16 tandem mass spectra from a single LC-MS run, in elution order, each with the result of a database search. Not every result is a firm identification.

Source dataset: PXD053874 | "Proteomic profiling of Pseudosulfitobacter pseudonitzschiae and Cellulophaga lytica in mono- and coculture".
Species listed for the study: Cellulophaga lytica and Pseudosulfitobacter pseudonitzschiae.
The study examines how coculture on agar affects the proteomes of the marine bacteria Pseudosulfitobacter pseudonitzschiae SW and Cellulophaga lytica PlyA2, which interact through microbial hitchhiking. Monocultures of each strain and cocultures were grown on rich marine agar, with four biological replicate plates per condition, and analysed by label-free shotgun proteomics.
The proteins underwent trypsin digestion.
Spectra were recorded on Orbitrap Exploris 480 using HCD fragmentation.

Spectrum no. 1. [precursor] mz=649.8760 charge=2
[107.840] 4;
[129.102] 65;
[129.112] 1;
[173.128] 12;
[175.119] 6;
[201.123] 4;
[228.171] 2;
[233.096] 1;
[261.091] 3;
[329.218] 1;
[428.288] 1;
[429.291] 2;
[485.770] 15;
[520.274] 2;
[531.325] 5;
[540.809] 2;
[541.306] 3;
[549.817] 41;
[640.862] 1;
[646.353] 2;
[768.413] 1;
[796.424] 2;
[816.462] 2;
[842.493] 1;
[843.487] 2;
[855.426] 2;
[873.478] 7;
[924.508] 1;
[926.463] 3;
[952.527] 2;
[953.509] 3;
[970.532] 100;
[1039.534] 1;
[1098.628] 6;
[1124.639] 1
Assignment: TVKPGGLDLKDR
Probability correct: 99%
Mods: none | Observed mass: 1297.737 Da | Termini: one end was not made by the enzyme
Fragment matches:
  129.11 imm R
  173.13 a2
  175.12 y1
  201.12 b2
  228.17 int(VK)
  329.22 b3
  485.77 y9++
  531.33 y4
  540.81 y10-H2O++
  541.31 y10-NH3++
  549.82 y10++
  646.35 y5
  816.46 y7
  873.48 y8
  952.53 y9-H2O
  953.51 y9-NH3
  970.53 y9
  1098.63 y10
  1124.64 b11

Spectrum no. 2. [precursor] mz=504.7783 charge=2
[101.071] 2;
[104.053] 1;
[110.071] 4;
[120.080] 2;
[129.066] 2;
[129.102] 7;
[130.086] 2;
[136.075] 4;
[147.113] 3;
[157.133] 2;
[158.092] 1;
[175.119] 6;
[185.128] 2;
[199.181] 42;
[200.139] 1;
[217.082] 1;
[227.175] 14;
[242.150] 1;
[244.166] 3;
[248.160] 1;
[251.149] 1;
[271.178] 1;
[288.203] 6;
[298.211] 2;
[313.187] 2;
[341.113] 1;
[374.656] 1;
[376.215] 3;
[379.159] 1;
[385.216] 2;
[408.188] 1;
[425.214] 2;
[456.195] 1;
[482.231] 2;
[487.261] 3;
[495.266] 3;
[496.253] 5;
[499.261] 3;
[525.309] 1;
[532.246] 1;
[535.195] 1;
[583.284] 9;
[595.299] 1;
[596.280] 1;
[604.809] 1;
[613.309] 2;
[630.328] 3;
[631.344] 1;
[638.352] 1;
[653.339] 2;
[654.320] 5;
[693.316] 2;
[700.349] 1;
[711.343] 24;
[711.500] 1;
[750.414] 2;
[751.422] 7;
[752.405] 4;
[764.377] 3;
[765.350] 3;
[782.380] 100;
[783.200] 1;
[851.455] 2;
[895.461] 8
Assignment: IIAGASAYSR
Probability correct: 99%
Mods: none | Observed mass: 1007.542 Da | Termini: one end was not made by the enzyme
Fragment matches:
  101.07 int(AG-CO)
  129.07 int(AG)
  136.08 imm Y
  157.13 int(IA-CO)
  158.09 y1-NH3
  175.12 y1
  185.13 int(IA)
  199.18 a2
  227.18 b2
  242.15 int(IAG)
  298.21 b3
  313.19 int(IAGA)
  408.19 y3-NH3
  425.21 y3
  496.25 y4
  583.28 y5
  654.32 y6
  711.34 y7
  765.35 y8-NH3
  782.38 y8
  895.46 y9

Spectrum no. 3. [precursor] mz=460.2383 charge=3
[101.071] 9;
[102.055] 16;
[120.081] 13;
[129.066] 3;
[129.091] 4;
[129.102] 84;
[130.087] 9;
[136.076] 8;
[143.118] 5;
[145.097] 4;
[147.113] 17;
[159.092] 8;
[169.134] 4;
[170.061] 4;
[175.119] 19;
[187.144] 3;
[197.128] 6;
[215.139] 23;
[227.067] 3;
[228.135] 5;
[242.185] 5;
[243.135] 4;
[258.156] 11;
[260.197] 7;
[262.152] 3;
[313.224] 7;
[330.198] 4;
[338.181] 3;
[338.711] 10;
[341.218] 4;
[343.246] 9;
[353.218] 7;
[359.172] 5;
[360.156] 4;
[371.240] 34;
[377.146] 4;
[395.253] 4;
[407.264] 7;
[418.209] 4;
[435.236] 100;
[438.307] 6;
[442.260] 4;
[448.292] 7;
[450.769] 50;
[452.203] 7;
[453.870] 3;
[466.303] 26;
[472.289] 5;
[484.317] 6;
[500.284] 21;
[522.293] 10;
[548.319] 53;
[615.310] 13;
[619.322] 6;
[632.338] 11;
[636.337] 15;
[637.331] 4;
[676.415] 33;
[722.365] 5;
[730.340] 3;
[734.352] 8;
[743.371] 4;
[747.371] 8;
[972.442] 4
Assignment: RTLEDQNDFLK
Probability correct: 99%
Mods: none | Observed mass: 1377.693 Da | Termini: one end was not made by the enzyme
Fragment matches:
  101.07 imm Q
  102.06 imm E
  120.08 imm F
  129.10 y1-H2O
  130.09 y1-NH3
  147.11 y1
  242.19 y2-H2O
  258.16 b2
  260.20 y2
  343.25 a3
  371.24 b3
  377.15 int(NDF)
  407.26 y3
  472.29 a4
  500.28 b4
  522.29 y4
  615.31 b5
  636.34 y5
  743.37 b6
  747.37 y6-NH3
  972.44 b8

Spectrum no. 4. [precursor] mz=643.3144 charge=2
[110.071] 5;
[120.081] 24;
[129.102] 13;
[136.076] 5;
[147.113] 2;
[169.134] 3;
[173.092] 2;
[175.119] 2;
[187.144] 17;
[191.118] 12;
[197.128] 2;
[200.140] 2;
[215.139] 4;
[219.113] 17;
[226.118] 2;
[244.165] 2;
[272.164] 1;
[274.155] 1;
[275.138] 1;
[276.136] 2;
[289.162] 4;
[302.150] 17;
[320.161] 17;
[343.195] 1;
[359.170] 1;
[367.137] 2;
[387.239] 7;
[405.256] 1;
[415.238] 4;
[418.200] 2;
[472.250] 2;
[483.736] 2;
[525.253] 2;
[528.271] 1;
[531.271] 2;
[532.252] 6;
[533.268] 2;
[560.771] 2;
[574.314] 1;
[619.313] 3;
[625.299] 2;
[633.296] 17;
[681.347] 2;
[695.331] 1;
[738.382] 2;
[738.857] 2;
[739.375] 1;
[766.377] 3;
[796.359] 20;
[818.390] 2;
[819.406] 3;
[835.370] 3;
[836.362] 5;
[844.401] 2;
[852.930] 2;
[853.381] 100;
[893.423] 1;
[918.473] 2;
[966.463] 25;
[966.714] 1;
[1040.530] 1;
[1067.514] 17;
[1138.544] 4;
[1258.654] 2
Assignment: FATIGYTNENR
Probability correct: 99%
Mods: none | Observed mass: 1284.614 Da | Termini: one end was not made by the enzyme
Fragment matches:
  120.08 imm F
  136.08 imm Y
  173.09 int(AT)
  175.12 y1
  187.14 int(TI-CO)
  191.12 a2
  197.13 int(TI-H2O)
  215.14 int(TI)
  219.11 b2
  289.16 y2
  302.15 b3-H2O
  320.16 b3
  343.20 int(ATIG)
  415.24 b4-H2O
  418.20 y3
  483.74 y8++
  525.25 y9-H2O++
  532.25 y4
  560.77 y10-H2O++
  633.30 y5
  796.36 y6
  835.37 y7-H2O
  836.36 y7-NH3
  853.38 y7
  966.46 y8
  1067.51 y9
  1138.54 y10

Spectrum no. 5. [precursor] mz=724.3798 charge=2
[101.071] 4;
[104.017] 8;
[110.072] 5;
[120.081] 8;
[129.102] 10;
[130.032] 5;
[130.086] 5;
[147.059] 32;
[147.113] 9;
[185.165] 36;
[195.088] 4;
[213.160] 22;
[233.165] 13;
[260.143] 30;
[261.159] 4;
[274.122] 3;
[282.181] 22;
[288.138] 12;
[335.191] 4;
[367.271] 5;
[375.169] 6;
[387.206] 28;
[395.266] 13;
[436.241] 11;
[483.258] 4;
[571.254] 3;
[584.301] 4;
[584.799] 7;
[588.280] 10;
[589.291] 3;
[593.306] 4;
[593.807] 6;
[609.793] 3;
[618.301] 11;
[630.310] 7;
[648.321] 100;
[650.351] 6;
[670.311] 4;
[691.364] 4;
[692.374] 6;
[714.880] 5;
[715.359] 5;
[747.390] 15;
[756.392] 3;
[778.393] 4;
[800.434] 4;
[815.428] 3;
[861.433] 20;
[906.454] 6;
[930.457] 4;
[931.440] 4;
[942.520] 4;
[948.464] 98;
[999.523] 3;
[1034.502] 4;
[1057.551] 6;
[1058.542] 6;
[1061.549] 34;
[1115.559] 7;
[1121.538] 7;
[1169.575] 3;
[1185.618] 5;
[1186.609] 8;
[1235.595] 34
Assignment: LVC[+71.0371]ISNVPDTTSK
Probability correct: 90%
Observed mass: 1446.745 Da
Fragment matches:
  129.10 y1-H2O
  130.09 y1-NH3
  147.11 y1
  185.17 a2
  213.16 b2
  260.14 int(C[+71.0371]I-CO)
  274.12 int(VC[+71.0371])
  288.14 int(C[+71.0371]I)
  335.19 y3
  375.17 int(C[+71.0371]IS)
  387.21 b3
  436.24 y4
  609.79 y11-NH3++
  618.30 y11++
  630.31 y6-H2O
  648.32 y6
  747.39 y7
  800.43 b7
  861.43 y8
  930.46 y9-H2O
  931.44 y9-NH3
  948.46 y9
  1061.55 y10
  1235.60 y11

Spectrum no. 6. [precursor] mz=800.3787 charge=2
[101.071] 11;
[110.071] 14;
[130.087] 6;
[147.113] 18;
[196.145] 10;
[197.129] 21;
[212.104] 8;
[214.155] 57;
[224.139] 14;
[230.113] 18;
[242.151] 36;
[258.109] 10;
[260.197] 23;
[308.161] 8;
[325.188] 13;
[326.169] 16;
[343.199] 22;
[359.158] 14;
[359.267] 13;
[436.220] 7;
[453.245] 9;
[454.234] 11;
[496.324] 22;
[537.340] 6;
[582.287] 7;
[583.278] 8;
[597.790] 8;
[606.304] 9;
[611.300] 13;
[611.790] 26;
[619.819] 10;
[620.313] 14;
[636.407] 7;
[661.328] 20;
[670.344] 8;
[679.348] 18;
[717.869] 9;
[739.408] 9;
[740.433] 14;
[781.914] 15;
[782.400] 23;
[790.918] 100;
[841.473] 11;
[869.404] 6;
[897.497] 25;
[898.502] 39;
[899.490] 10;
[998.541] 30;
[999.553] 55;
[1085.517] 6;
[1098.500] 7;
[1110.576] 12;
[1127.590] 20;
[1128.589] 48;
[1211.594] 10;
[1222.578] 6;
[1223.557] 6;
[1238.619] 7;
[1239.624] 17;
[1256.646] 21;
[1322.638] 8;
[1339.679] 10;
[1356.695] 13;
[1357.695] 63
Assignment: unassigned
Observed mass: 1598.743 Da

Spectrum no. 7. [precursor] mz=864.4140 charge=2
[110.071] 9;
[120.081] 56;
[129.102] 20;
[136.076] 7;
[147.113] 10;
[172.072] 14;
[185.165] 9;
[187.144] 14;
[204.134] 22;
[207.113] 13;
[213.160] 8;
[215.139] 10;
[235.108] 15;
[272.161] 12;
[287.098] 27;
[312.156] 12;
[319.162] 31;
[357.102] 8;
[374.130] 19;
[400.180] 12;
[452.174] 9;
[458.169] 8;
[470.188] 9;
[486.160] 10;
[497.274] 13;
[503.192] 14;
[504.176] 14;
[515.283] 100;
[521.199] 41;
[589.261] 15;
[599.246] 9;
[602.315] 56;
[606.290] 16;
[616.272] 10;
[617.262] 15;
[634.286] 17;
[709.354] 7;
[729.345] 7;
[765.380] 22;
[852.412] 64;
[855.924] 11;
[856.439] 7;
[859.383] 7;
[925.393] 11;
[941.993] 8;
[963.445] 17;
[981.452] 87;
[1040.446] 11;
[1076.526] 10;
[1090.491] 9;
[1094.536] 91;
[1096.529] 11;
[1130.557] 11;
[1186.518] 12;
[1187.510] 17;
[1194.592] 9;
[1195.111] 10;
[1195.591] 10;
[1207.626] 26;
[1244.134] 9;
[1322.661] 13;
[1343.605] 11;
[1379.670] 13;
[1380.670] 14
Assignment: FSNGDIIESYSPVDGK
Probability correct: 99%
Mods: none | Observed mass: 1726.813 Da | Termini: one end was not made by the enzyme
Fragment matches:
  120.08 imm F
  129.10 y1-H2O
  136.08 imm Y
  147.11 y1
  172.07 int(NG)
  204.13 y2
  207.11 a2
  235.11 b2
  287.10 int(NGD)
  312.16 int(PVD)
  319.16 y3
  374.13 int(SNGD)
  400.18 int(NGDI)
  497.27 y5-H2O
  503.19 b5-H2O
  504.18 b5-NH3
  515.28 y5
  521.20 b5
  602.32 y6
  606.29 a6
  616.27 b6-H2O
  617.26 b6-NH3
  634.29 b6
  765.38 y7
  852.41 y8
  859.38 b8-NH3
  963.45 b9
  981.45 y9
  1076.53 y10-H2O
  1094.54 y10
  1207.63 y11
  1379.67 y13
  1380.67 y13 M+1

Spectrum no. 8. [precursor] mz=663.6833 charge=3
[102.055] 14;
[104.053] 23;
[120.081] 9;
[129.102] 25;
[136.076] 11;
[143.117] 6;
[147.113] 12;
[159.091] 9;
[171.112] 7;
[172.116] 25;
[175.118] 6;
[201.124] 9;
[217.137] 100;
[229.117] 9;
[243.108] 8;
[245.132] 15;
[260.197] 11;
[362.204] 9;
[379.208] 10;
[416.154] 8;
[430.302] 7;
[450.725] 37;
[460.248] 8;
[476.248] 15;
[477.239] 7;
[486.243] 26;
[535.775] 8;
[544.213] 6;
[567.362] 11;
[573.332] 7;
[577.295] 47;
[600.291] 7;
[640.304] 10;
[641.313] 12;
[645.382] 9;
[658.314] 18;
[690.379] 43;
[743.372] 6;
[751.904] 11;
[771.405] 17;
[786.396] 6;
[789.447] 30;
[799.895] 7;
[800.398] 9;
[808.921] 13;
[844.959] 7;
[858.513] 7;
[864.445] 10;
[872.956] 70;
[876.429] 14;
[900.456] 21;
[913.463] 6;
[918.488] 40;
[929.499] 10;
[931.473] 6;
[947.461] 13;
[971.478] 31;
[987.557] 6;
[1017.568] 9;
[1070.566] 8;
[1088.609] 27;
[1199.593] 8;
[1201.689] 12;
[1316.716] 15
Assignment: NAKNETIEAVEVLTNNTK with an M+1 precursor
Probability correct: 99%
Mods: none | Observed mass: 1988.028 Da (M+1 peak)
Fragment matches:
  102.06 imm E
  129.10 y1-H2O
  143.12 int(AV-CO)
  147.11 y1
  171.11 int(AV)
  201.12 int(VE-CO)
  229.12 int(VE)
  362.20 y3
  450.73 b8++
  476.25 y4
  477.24 b9-H2O++
  486.24 b9++
  535.78 b10++
  577.30 y5
  600.29 b11++
  640.30 b6-H2O
  641.31 b12-NH3++
  658.31 b6
  690.38 y6
  771.41 b7
  789.45 y7
  900.46 b8
  918.49 y8
  971.48 b9
  1017.57 y9
  1070.57 b10
  1088.61 y10
  1199.59 b11

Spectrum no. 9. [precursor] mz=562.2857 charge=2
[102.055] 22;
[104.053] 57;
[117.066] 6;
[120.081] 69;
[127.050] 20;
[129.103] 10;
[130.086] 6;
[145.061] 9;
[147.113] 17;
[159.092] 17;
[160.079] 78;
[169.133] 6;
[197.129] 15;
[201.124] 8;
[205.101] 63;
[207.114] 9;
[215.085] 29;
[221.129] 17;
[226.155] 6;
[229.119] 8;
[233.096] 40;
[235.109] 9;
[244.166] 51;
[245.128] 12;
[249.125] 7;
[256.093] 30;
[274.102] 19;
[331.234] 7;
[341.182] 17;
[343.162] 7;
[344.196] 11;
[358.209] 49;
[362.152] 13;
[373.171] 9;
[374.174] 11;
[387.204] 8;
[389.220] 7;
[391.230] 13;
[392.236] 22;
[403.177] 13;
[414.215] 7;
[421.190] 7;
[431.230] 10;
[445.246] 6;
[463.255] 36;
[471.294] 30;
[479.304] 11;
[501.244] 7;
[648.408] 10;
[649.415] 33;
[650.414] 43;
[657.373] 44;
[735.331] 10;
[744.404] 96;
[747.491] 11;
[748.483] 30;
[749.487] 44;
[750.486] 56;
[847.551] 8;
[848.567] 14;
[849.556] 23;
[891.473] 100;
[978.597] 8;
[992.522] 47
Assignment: MTFSWLNPK
Probability correct: 99%
Mods: none | Observed mass: 1122.557 Da | Termini: one end was not made by the enzyme
Fragment matches:
  104.05 imm M
  120.08 imm F
  129.10 y1-H2O
  130.09 y1-NH3
  147.11 y1
  159.09 imm W
  205.10 a2
  207.11 int(FS-CO)
  215.09 b2-H2O
  221.13 int(TF-CO)
  226.16 y2-H2O
  233.10 b2
  235.11 int(FS)
  244.17 y2
  249.13 int(TF)
  341.18 y3-NH3
  358.21 y3
  362.15 b3-H2O
  387.20 int(SWL)
  403.18 int(FSW-H2O)
  414.22 int(WLN)
  421.19 int(FSW)
  471.29 y4
  501.24 int(SWLN)
  657.37 y5
  744.40 y6
  891.47 y7
  992.52 y8

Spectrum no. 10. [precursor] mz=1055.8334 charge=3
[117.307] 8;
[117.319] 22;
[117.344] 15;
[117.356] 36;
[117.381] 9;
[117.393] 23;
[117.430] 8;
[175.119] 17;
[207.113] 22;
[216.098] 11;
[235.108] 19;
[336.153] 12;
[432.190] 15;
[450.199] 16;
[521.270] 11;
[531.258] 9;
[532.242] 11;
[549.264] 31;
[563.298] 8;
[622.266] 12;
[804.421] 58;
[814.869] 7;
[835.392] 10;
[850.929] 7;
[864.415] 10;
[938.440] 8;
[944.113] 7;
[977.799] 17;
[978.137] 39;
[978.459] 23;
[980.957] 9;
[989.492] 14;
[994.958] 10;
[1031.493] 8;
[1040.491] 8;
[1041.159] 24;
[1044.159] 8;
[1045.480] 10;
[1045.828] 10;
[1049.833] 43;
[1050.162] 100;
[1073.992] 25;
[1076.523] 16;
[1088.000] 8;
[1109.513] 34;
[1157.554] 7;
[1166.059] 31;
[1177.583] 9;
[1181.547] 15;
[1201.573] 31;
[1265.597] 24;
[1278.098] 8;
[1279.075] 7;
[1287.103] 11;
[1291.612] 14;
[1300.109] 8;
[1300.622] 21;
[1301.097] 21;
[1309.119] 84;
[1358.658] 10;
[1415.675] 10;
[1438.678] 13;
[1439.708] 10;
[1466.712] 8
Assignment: SFTNVSQALAGEAAGVSVFNTSGQPGSTSTVR and a calcium ion in place of two protons (+37.947 Da), position not fixed by the fragments
Probability correct: 90%
Observed mass: 3164.478 Da
Fragment matches:
  175.12 y1
  207.11 a2
  216.10 int(TN)
  235.11 b2
  336.15 b3
  432.19 b4-H2O
  450.20 b4
  521.27 a5
  531.26 b5-H2O
  532.24 b5-NH3
  549.26 b5
  804.42 y8
  835.39 b8
  944.11 y29+++
  977.80 y30+++
  978.14 y30+++ M+1
  989.49 y10
  1045.48 y21++
  1049.83 precursor-H2O+++
  1050.16 precursor-NH3+++
  1073.99 y22++
  1076.52 b11
  1109.51 y23++
  1157.55 y24-NH3++
  1166.06 y24++
  1177.58 y12
  1201.57 y25++
  1265.60 y26++
  1291.61 y13
  1300.11 y27-H2O++
  1300.62 y27-NH3++
  1309.12 y27++
  1358.66 y28++
  1415.68 y29++
  1438.68 y14

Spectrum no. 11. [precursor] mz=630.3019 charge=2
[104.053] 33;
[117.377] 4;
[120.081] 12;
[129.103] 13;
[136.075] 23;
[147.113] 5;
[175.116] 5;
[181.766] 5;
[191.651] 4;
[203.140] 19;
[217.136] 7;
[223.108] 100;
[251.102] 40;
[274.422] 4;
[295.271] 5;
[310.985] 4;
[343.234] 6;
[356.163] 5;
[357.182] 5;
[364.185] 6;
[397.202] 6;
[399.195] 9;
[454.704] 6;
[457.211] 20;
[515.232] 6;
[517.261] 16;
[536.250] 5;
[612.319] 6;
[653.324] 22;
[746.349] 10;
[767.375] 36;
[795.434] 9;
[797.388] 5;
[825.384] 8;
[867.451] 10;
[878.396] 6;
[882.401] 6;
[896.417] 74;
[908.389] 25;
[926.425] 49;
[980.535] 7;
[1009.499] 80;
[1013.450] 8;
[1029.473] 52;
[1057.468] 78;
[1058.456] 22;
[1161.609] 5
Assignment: no reliable match
Observed mass: 1258.589 Da

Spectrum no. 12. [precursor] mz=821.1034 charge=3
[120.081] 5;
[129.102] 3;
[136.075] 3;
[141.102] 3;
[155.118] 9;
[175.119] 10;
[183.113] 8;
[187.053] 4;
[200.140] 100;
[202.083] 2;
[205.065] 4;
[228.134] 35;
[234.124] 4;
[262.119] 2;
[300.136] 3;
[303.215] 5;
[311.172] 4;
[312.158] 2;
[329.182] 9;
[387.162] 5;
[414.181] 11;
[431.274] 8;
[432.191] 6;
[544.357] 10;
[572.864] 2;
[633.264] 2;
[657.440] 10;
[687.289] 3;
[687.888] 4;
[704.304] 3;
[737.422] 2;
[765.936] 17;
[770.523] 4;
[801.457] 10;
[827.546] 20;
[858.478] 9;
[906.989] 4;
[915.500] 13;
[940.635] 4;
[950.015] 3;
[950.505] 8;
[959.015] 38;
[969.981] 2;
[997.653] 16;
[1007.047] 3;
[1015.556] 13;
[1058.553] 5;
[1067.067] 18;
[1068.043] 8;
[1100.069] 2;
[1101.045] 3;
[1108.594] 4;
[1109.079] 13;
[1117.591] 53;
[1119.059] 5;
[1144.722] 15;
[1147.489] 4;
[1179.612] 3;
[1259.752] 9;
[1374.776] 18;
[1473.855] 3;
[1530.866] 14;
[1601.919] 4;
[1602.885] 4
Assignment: NITCISNNAGVDDFGLGLLLQKR
Probability correct: 90%
Observed mass: 2460.288 Da
Fragment matches:
  120.08 imm F
  175.12 y1
  187.05 int(TC-H2O)
  200.14 a2
  202.08 int(SN)
  205.07 int(TC)
  228.13 b2
  303.22 y2
  311.17 b3-H2O
  312.16 b3-NH3
  329.18 b3
  387.16 int(SNNA)
  414.18 b4-H2O
  431.27 y3
  432.19 b4
  544.36 y4
  572.86 y10++
  657.44 y5
  687.89 y12++
  737.42 y13++
  765.94 y14++
  770.52 y6
  801.46 y15++
  827.55 y7
  858.48 y16++
  906.99 y17-NH3++
  915.50 y17++
  940.64 y8
  950.02 y18-H2O++
  950.51 y18-NH3++
  959.02 y18++
  997.65 y9
  1007.05 y19-NH3++
  1015.56 y19++
  1058.55 y20-NH3++
  1067.07 y20++
  1109.08 y21-NH3++
  1117.59 y21++
  1144.72 y10
  1259.75 y11
  1374.78 y12
  1473.86 y13
  1530.87 y14

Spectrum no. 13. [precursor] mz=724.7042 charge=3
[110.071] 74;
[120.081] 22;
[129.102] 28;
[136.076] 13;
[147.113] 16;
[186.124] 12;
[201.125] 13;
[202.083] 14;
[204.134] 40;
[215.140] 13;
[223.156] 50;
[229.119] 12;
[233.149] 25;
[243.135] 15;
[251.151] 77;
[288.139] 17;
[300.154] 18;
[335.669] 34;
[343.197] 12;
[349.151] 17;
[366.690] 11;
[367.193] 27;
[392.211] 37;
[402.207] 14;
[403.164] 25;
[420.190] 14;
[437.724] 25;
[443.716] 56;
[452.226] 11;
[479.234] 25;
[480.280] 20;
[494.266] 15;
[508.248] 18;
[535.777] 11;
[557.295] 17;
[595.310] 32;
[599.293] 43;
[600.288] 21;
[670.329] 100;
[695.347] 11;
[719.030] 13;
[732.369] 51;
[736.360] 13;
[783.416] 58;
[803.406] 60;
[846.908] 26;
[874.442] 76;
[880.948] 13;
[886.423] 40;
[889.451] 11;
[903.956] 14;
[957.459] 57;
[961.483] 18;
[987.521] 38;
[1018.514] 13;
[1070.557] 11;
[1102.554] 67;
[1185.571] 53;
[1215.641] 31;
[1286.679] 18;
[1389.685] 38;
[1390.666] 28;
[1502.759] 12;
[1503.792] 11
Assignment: HLSNFAICALDLAAHDLYGK
Probability correct: 90%
Observed mass: 2171.091 Da
Fragment matches:
  110.07 imm H
  120.08 imm F
  129.10 y1-H2O
  136.08 imm Y
  147.11 y1
  186.12 y2-H2O
  201.13 int(LS)
  202.08 int(SN)
  204.13 y2
  223.16 a2
  229.12 int(LD)
  251.15 b2
  288.14 int(AIC)
  300.15 b5++
  335.67 b6++
  349.15 int(SNF)
  366.69 y6++
  367.19 y3
  392.21 b7++
  402.21 y7++
  403.16 int(CALD)
  420.19 int(SNFA)
  437.72 y8++
  443.72 b8++
  452.23 b4
  479.23 b9++
  480.28 y4
  494.27 y9++
  535.78 b10++
  595.31 y5
  599.29 b5
  670.33 b6
  695.35 y13++
  719.03 precursor-NH3+++
  732.37 y6
  783.42 b7
  803.41 y7
  846.91 b16++
  874.44 y8
  886.42 b8
  957.46 b9
  961.48 y18++
  987.52 y9
  1070.56 b10
  1102.55 y10
  1185.57 b11
  1215.64 y11
  1286.68 y12
  1389.69 y13
  1502.76 y14

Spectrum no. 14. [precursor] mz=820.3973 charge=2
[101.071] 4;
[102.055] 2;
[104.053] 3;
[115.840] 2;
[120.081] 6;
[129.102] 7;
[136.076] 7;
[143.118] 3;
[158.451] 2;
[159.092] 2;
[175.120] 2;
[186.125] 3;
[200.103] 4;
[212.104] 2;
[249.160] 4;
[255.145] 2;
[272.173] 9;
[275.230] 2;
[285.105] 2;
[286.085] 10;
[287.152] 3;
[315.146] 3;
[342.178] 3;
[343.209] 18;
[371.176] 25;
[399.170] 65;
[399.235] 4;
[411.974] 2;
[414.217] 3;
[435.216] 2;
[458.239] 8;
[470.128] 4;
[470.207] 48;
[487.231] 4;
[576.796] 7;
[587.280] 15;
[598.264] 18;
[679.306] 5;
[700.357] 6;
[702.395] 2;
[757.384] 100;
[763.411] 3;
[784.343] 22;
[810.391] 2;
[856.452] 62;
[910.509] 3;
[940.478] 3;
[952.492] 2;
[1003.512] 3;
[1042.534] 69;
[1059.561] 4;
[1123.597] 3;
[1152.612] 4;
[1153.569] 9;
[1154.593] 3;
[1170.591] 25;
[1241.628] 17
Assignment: MN(-17.03)GLAQWVGIEDAPR
Probability correct: 70%
Observed mass: 1638.780 Da
Fragment matches:
  101.07 imm Q
  102.06 imm E
  104.05 imm M
  159.09 imm W
  175.12 y1
  200.10 int(AQ)
  255.15 y2-NH3
  272.17 y2
  286.09 b3
  287.15 int(QW-CO)
  315.15 int(QW)
  343.21 y3
  371.18 a4
  399.17 b4
  414.22 int(QWV)
  458.24 y4
  470.21 b5
  576.80 y10-H2O++
  587.28 y5
  598.26 b6
  700.36 y6
  757.38 y7
  784.34 b7
  856.45 y8
  1042.53 y9
  1153.57 y10-NH3
  1170.59 y10
  1241.63 y11

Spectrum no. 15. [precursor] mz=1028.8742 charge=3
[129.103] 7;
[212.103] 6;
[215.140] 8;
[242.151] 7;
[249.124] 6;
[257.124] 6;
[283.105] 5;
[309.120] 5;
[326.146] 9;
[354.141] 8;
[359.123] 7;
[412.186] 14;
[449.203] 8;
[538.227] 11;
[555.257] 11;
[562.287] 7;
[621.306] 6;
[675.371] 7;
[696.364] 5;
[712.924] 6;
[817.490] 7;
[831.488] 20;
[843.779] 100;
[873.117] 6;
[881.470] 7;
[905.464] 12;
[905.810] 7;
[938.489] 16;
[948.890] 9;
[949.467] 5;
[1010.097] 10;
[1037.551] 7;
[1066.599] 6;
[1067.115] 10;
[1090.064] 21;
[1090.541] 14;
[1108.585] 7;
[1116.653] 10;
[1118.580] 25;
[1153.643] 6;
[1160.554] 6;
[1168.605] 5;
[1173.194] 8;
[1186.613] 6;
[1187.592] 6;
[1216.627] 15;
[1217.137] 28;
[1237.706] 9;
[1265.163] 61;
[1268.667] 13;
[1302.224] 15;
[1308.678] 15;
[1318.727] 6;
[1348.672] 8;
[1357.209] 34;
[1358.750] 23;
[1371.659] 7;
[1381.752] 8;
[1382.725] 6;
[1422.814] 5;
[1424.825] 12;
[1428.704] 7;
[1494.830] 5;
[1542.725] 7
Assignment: TFYVPNLTGNVSVQSTGPIAVGFLGFNGAR with an M+1 precursor
Probability correct: 85%
Mods: none | Observed mass: 3083.601 Da (M+1 peak)
Fragment matches:
  249.12 b2
  412.19 b3
  621.31 y6
  881.47 y8
  938.49 y9
  1037.55 y10
  1108.59 y11
  1318.73 y13

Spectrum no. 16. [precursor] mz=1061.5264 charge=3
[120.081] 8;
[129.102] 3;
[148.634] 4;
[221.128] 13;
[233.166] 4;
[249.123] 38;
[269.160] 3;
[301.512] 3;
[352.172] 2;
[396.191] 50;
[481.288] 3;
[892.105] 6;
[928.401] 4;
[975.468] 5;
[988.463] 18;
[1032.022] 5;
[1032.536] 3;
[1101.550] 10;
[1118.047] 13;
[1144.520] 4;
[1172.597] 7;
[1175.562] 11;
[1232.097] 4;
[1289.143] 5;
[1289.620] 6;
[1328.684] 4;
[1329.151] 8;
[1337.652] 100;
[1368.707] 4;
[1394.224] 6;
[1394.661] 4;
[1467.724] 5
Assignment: no confident match
Observed mass: 3181.557 Da